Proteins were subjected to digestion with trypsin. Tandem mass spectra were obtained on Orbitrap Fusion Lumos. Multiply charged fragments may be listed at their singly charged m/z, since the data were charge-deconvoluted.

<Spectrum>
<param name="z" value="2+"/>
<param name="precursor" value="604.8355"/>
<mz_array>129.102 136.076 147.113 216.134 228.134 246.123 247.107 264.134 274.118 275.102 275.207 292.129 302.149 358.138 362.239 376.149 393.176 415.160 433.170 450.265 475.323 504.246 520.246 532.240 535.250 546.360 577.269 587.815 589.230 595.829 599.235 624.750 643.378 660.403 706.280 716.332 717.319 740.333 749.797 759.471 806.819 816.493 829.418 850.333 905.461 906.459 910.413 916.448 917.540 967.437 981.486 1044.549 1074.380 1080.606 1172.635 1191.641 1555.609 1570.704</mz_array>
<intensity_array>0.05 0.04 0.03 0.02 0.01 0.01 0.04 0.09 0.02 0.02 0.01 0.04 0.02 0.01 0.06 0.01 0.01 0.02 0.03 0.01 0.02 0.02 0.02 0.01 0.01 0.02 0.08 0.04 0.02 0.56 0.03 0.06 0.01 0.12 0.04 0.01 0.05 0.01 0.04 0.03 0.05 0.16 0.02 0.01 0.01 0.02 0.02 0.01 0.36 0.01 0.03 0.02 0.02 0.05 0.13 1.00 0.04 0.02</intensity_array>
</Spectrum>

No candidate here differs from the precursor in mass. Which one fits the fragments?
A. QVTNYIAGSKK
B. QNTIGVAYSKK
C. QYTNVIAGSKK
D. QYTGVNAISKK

It is D, QYTGVNAISKK. Looking at matched b and y ions, we get 5 for A, 4 for B, 8 for C and 12 for D.

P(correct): 0.99
What each peak is:
129.102  y1-H2O
136.076  immonium Y
147.113  y1
216.134  int. SK
264.134  a2
274.118  b2-H2O
275.102  b2-NH3
275.207  y2
292.129  b2
362.239  y3
376.149  b3-NH3
393.176  b3
433.170  b4-NH3
450.265  y9-H2O++
475.323  y4
532.240  b5-NH3
546.360  y5
595.829  prec-H2O++
643.378  y6-NH3
660.403  y6
716.332  b7-H2O
717.319  b7-NH3
759.471  y7
816.493  y8
829.418  b8-H2O
916.448  b9-H2O
917.540  y9
1044.549  b10-H2O
1080.606  y10